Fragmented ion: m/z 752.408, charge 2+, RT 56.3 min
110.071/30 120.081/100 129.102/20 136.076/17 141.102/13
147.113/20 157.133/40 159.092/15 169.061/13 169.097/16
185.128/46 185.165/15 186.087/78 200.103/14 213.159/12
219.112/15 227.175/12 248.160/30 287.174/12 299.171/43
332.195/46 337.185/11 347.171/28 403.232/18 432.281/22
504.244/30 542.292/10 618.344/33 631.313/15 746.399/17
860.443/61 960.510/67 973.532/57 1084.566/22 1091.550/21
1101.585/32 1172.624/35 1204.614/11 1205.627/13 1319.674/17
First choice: ALFAQLNQGEAITK
Reliability: confident
Modified residues: none
Monoisotopic mass: 1502.8093 Da
Share of listed intensity explained: 66%
Bonds covered: 10 of 13
Protein: Adenylyl cyclase-associated protein 2 (CAP2, P40123)
Residues: 262-275
Measured neutral mass: 1502.801 Da
Fragment assignments: 120.081 Imm-F | 129.102 y1-18 | 147.113 y1 | 157.133 a2 | 185.128 b2 | 186.087 int QG | 200.103 int AQ | 219.112 int FA | 248.160 y2 | 332.195 b3 | 347.171 int FAQ | 403.232 b4 | 432.281 y4 | 542.292 y10-18^2 | 618.344 y6 | 746.399 y7 | 860.443 y8 | 973.532 y9 | 1084.566 y10-17 | 1101.585 y10 | 1172.624 y11

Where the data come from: The sample was prepared from Homo sapiens. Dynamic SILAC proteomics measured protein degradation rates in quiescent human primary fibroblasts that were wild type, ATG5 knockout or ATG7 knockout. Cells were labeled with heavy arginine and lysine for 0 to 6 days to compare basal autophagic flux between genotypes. Conditions of this sample: strain: HCA2-hTert; material: primary fibroblasts; genotype: ATG7 knockout; treatment: heavy SILAC labeling (13C6 Arg, 13C6 Lys); time: 2 days of labeling; medium: SILAC MEM with 15% dialyzed FBS; setting: confluent quiescent culture. Precursor fragmentation: HCD.